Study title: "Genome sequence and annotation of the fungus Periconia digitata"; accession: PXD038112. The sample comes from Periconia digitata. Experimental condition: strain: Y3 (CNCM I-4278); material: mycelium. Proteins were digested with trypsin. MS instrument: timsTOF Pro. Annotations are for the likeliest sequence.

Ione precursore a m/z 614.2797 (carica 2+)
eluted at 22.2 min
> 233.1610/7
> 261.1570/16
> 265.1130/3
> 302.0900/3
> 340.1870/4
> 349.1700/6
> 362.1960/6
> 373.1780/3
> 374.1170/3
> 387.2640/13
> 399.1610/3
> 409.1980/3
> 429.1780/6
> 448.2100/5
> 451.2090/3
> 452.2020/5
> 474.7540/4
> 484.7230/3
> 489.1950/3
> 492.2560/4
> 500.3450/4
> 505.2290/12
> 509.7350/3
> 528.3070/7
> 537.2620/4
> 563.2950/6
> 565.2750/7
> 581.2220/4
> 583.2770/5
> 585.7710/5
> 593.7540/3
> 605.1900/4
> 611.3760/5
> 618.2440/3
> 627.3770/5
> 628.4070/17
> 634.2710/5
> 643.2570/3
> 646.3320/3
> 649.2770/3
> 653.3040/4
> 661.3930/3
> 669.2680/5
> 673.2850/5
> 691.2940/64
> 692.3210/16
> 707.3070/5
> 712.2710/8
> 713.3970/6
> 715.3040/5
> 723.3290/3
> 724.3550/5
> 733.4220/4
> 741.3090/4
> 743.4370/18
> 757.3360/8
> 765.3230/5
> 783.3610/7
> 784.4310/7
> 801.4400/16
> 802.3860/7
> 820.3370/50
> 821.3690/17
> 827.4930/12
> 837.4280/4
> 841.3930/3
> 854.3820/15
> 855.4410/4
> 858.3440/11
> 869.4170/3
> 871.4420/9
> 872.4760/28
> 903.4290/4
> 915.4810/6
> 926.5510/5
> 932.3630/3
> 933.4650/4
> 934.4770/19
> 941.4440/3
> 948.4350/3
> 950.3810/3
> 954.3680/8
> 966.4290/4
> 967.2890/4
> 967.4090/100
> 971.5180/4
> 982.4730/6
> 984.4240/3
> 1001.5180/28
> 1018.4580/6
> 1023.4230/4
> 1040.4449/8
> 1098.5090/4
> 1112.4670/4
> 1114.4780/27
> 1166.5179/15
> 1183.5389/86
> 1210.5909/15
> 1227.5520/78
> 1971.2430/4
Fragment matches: y4 = 448.2100, y5 = 505.2290, y6 = 634.2710, y7 = 691.2940, y8 = 820.3370, y9 = 967.4090, y10 = 1114.4780, b2 = 261.1570, b4 = 537.2620, b6 = 723.3290, y7-H2O = 673.2850, y9-NH3 = 950.3810, a2 = 233.1610, precursor = 1227.5520
Potential peptides:
- IFFEGEGSGER - firm
Mods: none
Formula: C54H78N14O19
Theoretical neutral mass: 1226.5568 Da
Precursor mass error: -9.7 ppm
Intensity explained: 37%
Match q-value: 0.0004
From protein: COP9 signalosome complex subunit 4 (PDIGIT_LOCUS2306, A0A9W4XLB5)
Taxon: Periconia digitata
Observed mass: 1226.545 Da
Cleavage: one end was not made by the enzyme
Order taken from the database: S8-R11